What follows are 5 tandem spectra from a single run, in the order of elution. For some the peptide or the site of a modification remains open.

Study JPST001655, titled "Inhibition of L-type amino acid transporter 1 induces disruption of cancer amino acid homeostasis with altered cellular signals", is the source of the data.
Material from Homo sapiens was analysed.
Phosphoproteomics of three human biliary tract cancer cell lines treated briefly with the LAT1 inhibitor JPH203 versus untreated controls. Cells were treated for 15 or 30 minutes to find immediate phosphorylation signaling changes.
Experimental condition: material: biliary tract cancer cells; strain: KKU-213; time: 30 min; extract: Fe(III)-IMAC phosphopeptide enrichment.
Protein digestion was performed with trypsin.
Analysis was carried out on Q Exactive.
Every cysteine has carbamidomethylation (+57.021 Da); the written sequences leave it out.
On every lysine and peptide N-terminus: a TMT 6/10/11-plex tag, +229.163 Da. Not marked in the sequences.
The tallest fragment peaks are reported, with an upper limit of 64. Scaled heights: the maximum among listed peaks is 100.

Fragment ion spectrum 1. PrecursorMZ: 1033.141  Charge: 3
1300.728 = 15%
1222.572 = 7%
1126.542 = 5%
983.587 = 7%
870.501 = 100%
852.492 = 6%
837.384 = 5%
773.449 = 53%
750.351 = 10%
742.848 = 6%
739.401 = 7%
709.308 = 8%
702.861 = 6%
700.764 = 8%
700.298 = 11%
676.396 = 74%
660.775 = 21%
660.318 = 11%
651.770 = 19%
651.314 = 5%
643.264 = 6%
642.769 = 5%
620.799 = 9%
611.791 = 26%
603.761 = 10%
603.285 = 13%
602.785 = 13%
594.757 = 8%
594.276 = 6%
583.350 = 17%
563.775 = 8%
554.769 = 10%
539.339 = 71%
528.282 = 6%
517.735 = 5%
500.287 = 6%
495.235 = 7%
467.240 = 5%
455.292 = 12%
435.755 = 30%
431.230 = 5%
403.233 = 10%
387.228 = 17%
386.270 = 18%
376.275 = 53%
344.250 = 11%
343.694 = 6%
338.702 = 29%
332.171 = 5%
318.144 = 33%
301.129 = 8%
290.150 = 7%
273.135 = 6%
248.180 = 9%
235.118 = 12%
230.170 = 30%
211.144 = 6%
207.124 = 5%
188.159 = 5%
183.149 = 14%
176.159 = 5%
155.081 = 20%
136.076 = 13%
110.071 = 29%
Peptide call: RS[Phospho]QS[Phospho]SS[Phospho]QGDNPLAPGYLPPHYK (50%) or RS[Phospho]QSS[Phospho]S[Phospho]QGDNPLAPGYLPPHYK (30%) or RS[Phospho]QS[Phospho]S[Phospho]SQGDNPLAPGYLPPHYK (10%) or RSQS[Phospho]S[Phospho]S[Phospho]QGDNPLAPGYLPPHYK (5%)
The doubt is over which residue is modified.
From protein: Protein FAM83H (FAM83H, Q6ZRV2) | Measured neutral mass: 3096.401 Da
Assignments, taking the likeliest candidate:
1300.728 = 15% "y9"
1222.572 = 7% "unknown"
1126.542 = 5% "unknown"
983.587 = 7% "y6"
870.501 = 100% "y5"
852.492 = 6% "unknown"
837.384 = 5% "b5-H3PO4"
773.449 = 53% "y4"
750.351 = 10% "b4-H3PO4"
742.848 = 6% "unknown"
739.401 = 7% "unknown"
709.308 = 8% "unknown"
702.861 = 6% "unknown"
700.764 = 8% "unknown"
700.298 = 11% "unknown"
676.396 = 74% "y3"
660.775 = 21% "unknown"
660.318 = 11% "unknown"
651.770 = 19% "unknown"
651.314 = 5% "unknown"
643.264 = 6% "unknown"
642.769 = 5% "unknown"
620.799 = 9% "unknown"
611.791 = 26% "unknown"
603.761 = 10% "unknown"
603.285 = 13% "unknown"
602.785 = 13% "unknown"
594.757 = 8% "unknown"
594.276 = 6% "unknown"
583.350 = 17% "b3-H3PO4"
563.775 = 8% "unknown"
554.769 = 10% "unknown"
539.339 = 71% "y2"
528.282 = 6% "int. PGYLP"
517.735 = 5% "unknown"
500.287 = 6% "unknown"
495.235 = 7% "int. PPHY"
467.240 = 5% "unknown"
455.292 = 12% "b2-H3PO4"
435.755 = 30% "y5^2"
431.230 = 5% "int. PGYL"
403.233 = 10% "unknown"
387.228 = 17% "y4^2"
386.270 = 18% "b1"
376.275 = 53% "y1"
344.250 = 11% "unknown"
343.694 = 6% "unknown"
338.702 = 29% "y3^2"
332.171 = 5% "int. PPH"
318.144 = 33% "int. PGY"
301.129 = 8% "int. HY"
290.150 = 7% "unknown"
273.135 = 6% "int. HY-CO"
248.180 = 9% "unknown"
235.118 = 12% "int. PH"
230.170 = 30% "whole tag"
211.144 = 6% "int. PL"
207.124 = 5% "int. PH-CO"
188.159 = 5% "unknown"
183.149 = 14% "int. PL-CO"
176.159 = 5% "unknown"
155.081 = 20% "int. PG"
136.076 = 13% "immonium Y"
110.071 = 29% "immonium H"

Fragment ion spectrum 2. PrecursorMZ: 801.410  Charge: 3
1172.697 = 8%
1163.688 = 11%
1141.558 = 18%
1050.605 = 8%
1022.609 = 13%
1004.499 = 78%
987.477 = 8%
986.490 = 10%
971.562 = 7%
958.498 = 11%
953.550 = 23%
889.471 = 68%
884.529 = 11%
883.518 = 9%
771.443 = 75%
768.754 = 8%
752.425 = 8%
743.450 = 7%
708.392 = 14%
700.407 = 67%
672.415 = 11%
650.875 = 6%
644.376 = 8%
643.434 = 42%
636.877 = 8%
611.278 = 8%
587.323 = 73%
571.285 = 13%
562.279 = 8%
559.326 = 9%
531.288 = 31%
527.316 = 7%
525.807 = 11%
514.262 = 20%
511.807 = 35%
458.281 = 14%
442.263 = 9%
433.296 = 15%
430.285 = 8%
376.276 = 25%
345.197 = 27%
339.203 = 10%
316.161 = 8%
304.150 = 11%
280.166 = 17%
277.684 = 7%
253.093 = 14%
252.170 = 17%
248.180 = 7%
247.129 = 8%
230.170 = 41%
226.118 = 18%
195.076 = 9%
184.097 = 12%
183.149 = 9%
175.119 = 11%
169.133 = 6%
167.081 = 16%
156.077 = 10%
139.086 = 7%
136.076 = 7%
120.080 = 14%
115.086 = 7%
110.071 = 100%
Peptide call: DLELALS[Phospho]PIHNSSALPTTGR selected as M+1 (80%) or DLELALSPIHN[Deamidated]S[Phospho]SALPTTGR (15%)
From protein: Serine/threonine-protein kinase greatwall (MASTL, Q96GX5) | Measured neutral mass: 2401.208 Da (M+1 peak)
Assignments, taking the likeliest candidate:
1172.697 = 8% "unknown"
1163.688 = 11% "b9-H3PO4"
1141.558 = 18% "unknown"
1050.605 = 8% "b8-H3PO4"
1022.609 = 13% "unknown"
1004.499 = 78% "unknown"
987.477 = 8% "unknown"
986.490 = 10% "y10-NH3"
971.562 = 7% "unknown"
958.498 = 11% "unknown"
953.550 = 23% "b7-H3PO4"
889.471 = 68% "y9"
884.529 = 11% "b6"
883.518 = 9% "unknown"
771.443 = 75% "b5"
768.754 = 8% "unknown"
752.425 = 8% "unknown"
743.450 = 7% "a5"
708.392 = 14% "unknown"
700.407 = 67% "b4"
672.415 = 11% "a4"
650.875 = 6% "b10-H3PO4^2"
644.376 = 8% "y6"
643.434 = 42% "unknown"
636.877 = 8% "unknown"
611.278 = 8% "unknown"
587.323 = 73% "b3"
571.285 = 13% "unknown"
562.279 = 8% "y11-NH3^2"
559.326 = 9% "a3"
531.288 = 31% "y5"
527.316 = 7% "unknown"
525.807 = 11% "unknown"
514.262 = 20% "y5-NH3"
511.807 = 35% "unknown"
458.281 = 14% "b2"
442.263 = 9% "unknown"
433.296 = 15% "unknown"
430.285 = 8% "a2"
376.276 = 25% "unknown"
345.197 = 27% "b1"
339.203 = 10% "unknown"
316.161 = 8% "y3-NH3"
304.150 = 11% "unknown"
280.166 = 17% "unknown"
277.684 = 7% "unknown"
253.093 = 14% "unknown"
252.170 = 17% "unknown"
248.180 = 7% "unknown"
247.129 = 8% "unknown"
230.170 = 41% "whole tag"
226.118 = 18% "unknown"
195.076 = 9% "unknown"
184.097 = 12% "unknown"
183.149 = 9% "unknown"
175.119 = 11% "y1"
169.133 = 6% "unknown"
167.081 = 16% "unknown"
156.077 = 10% "unknown"
139.086 = 7% "unknown"
136.076 = 7% "unknown"
120.080 = 14% "unknown"
115.086 = 7% "unknown"
110.071 = 100% "immonium H"

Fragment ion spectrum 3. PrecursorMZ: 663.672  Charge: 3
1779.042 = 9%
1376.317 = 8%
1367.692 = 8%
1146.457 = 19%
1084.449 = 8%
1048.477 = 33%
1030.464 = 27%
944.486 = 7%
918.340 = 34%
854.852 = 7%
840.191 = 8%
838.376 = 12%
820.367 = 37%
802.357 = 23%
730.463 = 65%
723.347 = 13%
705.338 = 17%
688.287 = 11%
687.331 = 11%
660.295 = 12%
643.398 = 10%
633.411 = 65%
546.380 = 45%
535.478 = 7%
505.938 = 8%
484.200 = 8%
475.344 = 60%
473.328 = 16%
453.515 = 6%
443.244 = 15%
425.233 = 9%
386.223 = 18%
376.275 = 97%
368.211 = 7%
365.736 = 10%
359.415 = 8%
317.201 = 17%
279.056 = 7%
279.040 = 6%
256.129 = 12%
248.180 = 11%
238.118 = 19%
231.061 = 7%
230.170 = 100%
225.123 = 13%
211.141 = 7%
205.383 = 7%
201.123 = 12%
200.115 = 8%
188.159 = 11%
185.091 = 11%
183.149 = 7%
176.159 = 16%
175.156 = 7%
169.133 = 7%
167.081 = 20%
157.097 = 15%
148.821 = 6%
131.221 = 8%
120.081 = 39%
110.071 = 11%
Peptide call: SS[Phospho]GFDDIDLPSAVK (95%)
From protein: Plakophilin-3 (PKP3, Q9Y446) | Measured neutral mass: 1987.994 Da
Assignments:
1779.042 = 9% "unknown"
1376.317 = 8% "unknown"
1367.692 = 8% "unknown"
1146.457 = 19% "b8"
1084.449 = 8% "unknown"
1048.477 = 33% "b8-H3PO4"
1030.464 = 27% "unknown"
944.486 = 7% "unknown"
918.340 = 34% "b6"
854.852 = 7% "unknown"
840.191 = 8% "unknown"
838.376 = 12% "unknown"
820.367 = 37% "b6-H3PO4"
802.357 = 23% "unknown"
730.463 = 65% "y5"
723.347 = 13% "unknown"
705.338 = 17% "b5-H3PO4"
688.287 = 11% "b4"
687.331 = 11% "unknown"
660.295 = 12% "a4"
643.398 = 10% "unknown"
633.411 = 65% "y4"
546.380 = 45% "y3"
535.478 = 7% "unknown"
505.938 = 8% "unknown"
484.200 = 8% "b2"
475.344 = 60% "y2"
473.328 = 16% "unknown"
453.515 = 6% "unknown"
443.244 = 15% "b3-H3PO4"
425.233 = 9% "unknown"
386.223 = 18% "b2-H3PO4"
376.275 = 97% "y1"
368.211 = 7% "unknown"
365.736 = 10% "y5^2"
359.415 = 8% "unknown"
317.201 = 17% "b1"
279.056 = 7% "unknown"
279.040 = 6% "unknown"
256.129 = 12% "int. PSA"
248.180 = 11% "unknown"
238.118 = 19% "int. PSA-H2O"
231.061 = 7% "int. DD"
230.170 = 100% "whole tag"
225.123 = 13% "unknown"
211.141 = 7% "int. LP"
205.383 = 7% "unknown"
201.123 = 12% "unknown"
200.115 = 8% "unknown"
188.159 = 11% "unknown"
185.091 = 11% "int. PS"
183.149 = 7% "int. LP-CO"
176.159 = 16% "unknown"
175.156 = 7% "unknown"
169.133 = 7% "unknown"
167.081 = 20% "int. PS-H2O"
157.097 = 15% "int. PS-CO"
148.821 = 6% "unknown"
131.221 = 8% "unknown"
120.081 = 39% "immonium F"
110.071 = 11% "unknown"

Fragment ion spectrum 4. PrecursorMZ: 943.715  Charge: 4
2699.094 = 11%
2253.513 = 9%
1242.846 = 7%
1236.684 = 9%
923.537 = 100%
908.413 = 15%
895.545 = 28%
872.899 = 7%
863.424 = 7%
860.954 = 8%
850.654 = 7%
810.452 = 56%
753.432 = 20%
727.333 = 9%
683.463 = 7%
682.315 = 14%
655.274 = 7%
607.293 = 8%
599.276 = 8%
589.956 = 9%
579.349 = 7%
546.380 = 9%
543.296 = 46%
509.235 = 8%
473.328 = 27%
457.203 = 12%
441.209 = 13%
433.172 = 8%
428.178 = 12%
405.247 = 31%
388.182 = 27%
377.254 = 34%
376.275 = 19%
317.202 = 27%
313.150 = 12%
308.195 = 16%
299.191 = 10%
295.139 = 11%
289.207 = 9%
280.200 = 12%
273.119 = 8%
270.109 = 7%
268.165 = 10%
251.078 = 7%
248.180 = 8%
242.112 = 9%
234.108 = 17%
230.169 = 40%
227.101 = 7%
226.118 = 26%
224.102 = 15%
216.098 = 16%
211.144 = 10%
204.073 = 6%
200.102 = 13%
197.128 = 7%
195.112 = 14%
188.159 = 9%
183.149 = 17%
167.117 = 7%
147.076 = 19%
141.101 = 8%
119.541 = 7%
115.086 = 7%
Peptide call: SPEPLGLPQSQSAQALTPPPIPNGSAPEGPAS[Phospho]PGSQ selected as M+1 (90%)
From protein: Serine/threonine-protein phosphatase 6 regulatory subunit 1 (PPP6R1, Q9UPN7) | Measured neutral mass: 3770.831 Da (M+1 peak)
Assignments:
2699.094 = 11% "unknown"
2253.513 = 9% "unknown"
1242.846 = 7% "unknown"
1236.684 = 9% "unknown"
923.537 = 100% "b7"
908.413 = 15% "y10-H3PO4"
895.545 = 28% "a7"
872.899 = 7% "unknown"
863.424 = 7% "unknown"
860.954 = 8% "unknown"
850.654 = 7% "unknown"
810.452 = 56% "b6"
753.432 = 20% "b5"
727.333 = 9% "unknown"
683.463 = 7% "unknown"
682.315 = 14% "y8-H3PO4"
655.274 = 7% "unknown"
607.293 = 8% "unknown"
599.276 = 8% "int. PQSQSA"
589.956 = 9% "unknown"
579.349 = 7% "unknown"
546.380 = 9% "unknown"
543.296 = 46% "b3"
509.235 = 8% "unknown"
473.328 = 27% "unknown"
457.203 = 12% "y5-H3PO4"
441.209 = 13% "int. PQSQ"
433.172 = 8% "unknown"
428.178 = 12% "unknown"
405.247 = 31% "int. PPPI"
388.182 = 27% "y4"
377.254 = 34% "unknown"
376.275 = 19% "unknown"
317.202 = 27% "b1"
313.150 = 12% "int. PQS"
308.195 = 16% "int. PPI"
299.191 = 10% "unknown"
295.139 = 11% "int. PQS-H2O"
289.207 = 9% "a1"
280.200 = 12% "unknown"
273.119 = 8% "y3-H2O"
270.109 = 7% "unknown"
268.165 = 10% "int. PLG"
251.078 = 7% "unknown"
248.180 = 8% "unknown"
242.112 = 9% "int. PGS"
234.108 = 17% "y2"
230.169 = 40% "whole tag"
227.101 = 7% "unknown"
226.118 = 26% "int. GPA"
224.102 = 15% "int. PGS-H2O"
216.098 = 16% "y2-H2O"
211.144 = 10% "unknown"
204.073 = 6% "unknown"
200.102 = 13% "unknown"
197.128 = 7% "unknown"
195.112 = 14% "unknown"
188.159 = 9% "unknown"
183.149 = 17% "unknown"
167.117 = 7% "unknown"
147.076 = 19% "y1"
141.101 = 8% "unknown"
119.541 = 7% "unknown"
115.086 = 7% "unknown"

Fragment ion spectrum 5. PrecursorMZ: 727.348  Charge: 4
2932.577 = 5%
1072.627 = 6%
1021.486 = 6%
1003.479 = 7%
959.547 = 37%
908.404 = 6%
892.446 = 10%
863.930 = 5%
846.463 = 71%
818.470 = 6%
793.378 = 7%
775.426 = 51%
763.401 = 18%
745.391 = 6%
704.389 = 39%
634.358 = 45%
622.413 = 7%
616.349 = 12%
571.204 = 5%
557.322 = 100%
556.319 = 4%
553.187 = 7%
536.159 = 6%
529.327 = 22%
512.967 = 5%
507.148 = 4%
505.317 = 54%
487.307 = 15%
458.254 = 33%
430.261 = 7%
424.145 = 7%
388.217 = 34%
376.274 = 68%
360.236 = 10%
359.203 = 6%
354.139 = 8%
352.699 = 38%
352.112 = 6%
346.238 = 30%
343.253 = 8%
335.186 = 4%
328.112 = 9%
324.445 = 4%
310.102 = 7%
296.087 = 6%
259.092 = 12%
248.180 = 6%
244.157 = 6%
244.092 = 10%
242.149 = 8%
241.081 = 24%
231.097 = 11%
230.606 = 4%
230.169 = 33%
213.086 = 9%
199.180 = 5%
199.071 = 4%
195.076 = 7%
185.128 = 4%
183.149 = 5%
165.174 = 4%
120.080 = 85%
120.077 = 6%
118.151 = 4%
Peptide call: GKAESSNSSSSDDSSEEEEEK selected as M+1 (85%) or something else (15%)
From protein: Nucleolar and coiled-body phosphoprotein 1 (NOLC1, Q14978) | Measured neutral mass: 2905.363 Da (M+1 peak)
Assignments:
2932.577 = 5% "unknown"
1072.627 = 6% "unknown"
1021.486 = 6% "y6"
1003.479 = 7% "y6-H2O"
959.547 = 37% "unknown"
908.404 = 6% "unknown"
892.446 = 10% "y5"
863.930 = 5% "unknown"
846.463 = 71% "unknown"
818.470 = 6% "unknown"
793.378 = 7% "unknown"
775.426 = 51% "unknown"
763.401 = 18% "y4"
745.391 = 6% "y4-H2O"
704.389 = 39% "unknown"
634.358 = 45% "y3"
622.413 = 7% "unknown"
616.349 = 12% "y3-H2O"
571.204 = 5% "unknown"
557.322 = 100% "unknown"
556.319 = 4% "unknown"
553.187 = 7% "unknown"
536.159 = 6% "unknown"
529.327 = 22% "unknown"
512.967 = 5% "unknown"
507.148 = 4% "unknown"
505.317 = 54% "y2"
487.307 = 15% "y2-H2O"
458.254 = 33% "unknown"
430.261 = 7% "unknown"
424.145 = 7% "unknown"
388.217 = 34% "unknown"
376.274 = 68% "y1"
360.236 = 10% "unknown"
359.203 = 6% "unknown"
354.139 = 8% "unknown"
352.699 = 38% "unknown"
352.112 = 6% "unknown"
346.238 = 30% "unknown"
343.253 = 8% "unknown"
335.186 = 4% "unknown"
328.112 = 9% "unknown"
324.445 = 4% "unknown"
310.102 = 7% "unknown"
296.087 = 6% "unknown"
259.092 = 12% "unknown"
248.180 = 6% "unknown"
244.157 = 6% "y2-H2O^2"
244.092 = 10% "unknown"
242.149 = 8% "unknown"
241.081 = 24% "unknown"
231.097 = 11% "unknown"
230.606 = 4% "unknown"
230.169 = 33% "whole tag"
213.086 = 9% "unknown"
199.180 = 5% "unknown"
199.071 = 4% "unknown"
195.076 = 7% "unknown"
185.128 = 4% "unknown"
183.149 = 5% "unknown"
165.174 = 4% "unknown"
120.080 = 85% "unknown"
120.077 = 6% "unknown"
118.151 = 4% "unknown"